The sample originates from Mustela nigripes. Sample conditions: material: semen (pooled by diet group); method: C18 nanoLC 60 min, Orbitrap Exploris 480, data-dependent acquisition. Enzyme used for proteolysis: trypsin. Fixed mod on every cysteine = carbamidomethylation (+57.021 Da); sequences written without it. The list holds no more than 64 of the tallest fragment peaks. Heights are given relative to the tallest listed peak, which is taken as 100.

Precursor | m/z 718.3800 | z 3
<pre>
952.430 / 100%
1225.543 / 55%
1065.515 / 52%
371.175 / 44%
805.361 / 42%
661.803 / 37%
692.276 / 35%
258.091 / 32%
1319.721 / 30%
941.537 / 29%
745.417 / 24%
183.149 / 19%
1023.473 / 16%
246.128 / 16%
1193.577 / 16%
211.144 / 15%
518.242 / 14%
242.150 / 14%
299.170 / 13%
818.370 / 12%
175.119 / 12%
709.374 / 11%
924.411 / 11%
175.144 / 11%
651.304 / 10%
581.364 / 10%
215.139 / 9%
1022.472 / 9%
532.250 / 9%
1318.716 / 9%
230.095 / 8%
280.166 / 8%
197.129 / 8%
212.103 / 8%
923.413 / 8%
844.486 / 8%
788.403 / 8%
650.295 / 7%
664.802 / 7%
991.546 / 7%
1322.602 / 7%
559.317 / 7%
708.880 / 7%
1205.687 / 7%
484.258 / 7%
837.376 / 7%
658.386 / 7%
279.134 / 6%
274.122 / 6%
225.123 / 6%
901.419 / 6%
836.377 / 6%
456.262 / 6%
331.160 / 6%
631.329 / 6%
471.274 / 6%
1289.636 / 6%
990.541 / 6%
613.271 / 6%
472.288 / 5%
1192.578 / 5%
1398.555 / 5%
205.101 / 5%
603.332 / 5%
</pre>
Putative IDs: {"TMPNPATTSPLTPVSVSPTVR": "90%"}
PTMs: none
Theoretical neutral mass: 2152.1198 Da
Precursor error: -0.8 ppm
Observed mass: 2152.118 Da
Stretches of unproven order: T1-T12, P18-V20
Peaks accounted for: 175.119 = y1, 472.288 = y4, 559.317 = y5, 280.166 = y5++, 658.386 = y6, 745.417 = y7, 844.486 = y8, 941.537 = y9, 471.274 = y9++, 205.101 = a2
Probable co-eluting peptide: LPCIFICENNR (2+, m/z 718.34): 211.144 = b2, 371.175 = b3, 484.258 = b4, 532.250 = y4, 631.329 = b5, 692.276 = y5, 805.361 = y6, 952.430 = y7, 1065.515 = y8, 1225.543 = y9, 1322.602 = y10